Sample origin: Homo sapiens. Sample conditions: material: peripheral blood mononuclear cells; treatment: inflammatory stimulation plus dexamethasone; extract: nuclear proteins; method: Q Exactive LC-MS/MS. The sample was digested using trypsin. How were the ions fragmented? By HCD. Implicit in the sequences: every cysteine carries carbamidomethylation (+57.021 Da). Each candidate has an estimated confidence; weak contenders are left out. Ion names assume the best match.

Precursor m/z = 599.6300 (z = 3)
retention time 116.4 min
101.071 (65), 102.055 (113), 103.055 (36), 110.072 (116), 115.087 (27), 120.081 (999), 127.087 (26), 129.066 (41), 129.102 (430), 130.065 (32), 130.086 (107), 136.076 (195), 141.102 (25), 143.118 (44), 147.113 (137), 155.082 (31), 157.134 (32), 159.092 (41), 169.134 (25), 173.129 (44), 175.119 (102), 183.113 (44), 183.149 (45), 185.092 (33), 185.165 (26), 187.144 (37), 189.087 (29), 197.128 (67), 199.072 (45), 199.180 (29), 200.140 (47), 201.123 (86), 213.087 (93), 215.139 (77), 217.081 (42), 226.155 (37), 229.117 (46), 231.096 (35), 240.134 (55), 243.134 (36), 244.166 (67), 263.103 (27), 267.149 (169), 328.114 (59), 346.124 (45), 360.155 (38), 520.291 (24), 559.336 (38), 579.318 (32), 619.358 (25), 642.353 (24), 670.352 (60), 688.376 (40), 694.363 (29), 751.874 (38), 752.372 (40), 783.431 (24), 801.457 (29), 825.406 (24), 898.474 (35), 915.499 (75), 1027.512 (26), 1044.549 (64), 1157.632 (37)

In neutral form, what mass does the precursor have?
From (m/z − 1.00728) × 3 we get 1795.868 Da.

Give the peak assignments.
120.081 imm. F; 129.102 y1-H2O; 267.149 a2; 147.113 y1; 102.055 imm. E; 130.086 y1-NH3; 213.087 int TE-H2O; 215.139 int EL-CO; 915.499 y7; 101.071 imm. Q; 1044.549 y8; 670.352 y5-H2O; 328.114 int DTE-H2O; 199.072 int DT-H2O; 346.124 int DTE; 217.081 int DT; 752.372 y12^2 13C; 688.376 y5; 559.336 y4; 751.874 y12^2; 1157.632 y9; 243.134 int EL; 898.474 y7-NH3; 231.096 int TE; 579.318 y9^2; 189.087 int DT-CO; 801.457 y6; 694.363 y11^2; 263.103 int FD; 1027.512 y8-NH3; 825.406 y13^2

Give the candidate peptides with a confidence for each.
FFDTELENLERQQK
Confidence: 0.99

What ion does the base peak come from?
m/z 120.081 is due to imm. F, that is, the immonium ion of phenylalanine.

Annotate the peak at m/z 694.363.
m/z 694.363 represents y11^2, namely the last 11 residues (TELENLERQQK), charge 2+.

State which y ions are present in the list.
y1, y4, y5, y6, y7, y8, y9, y11, y12 and y13.

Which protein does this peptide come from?
Serine/threonine-protein kinase 10 (STK10, O94804), residues 608 to 621.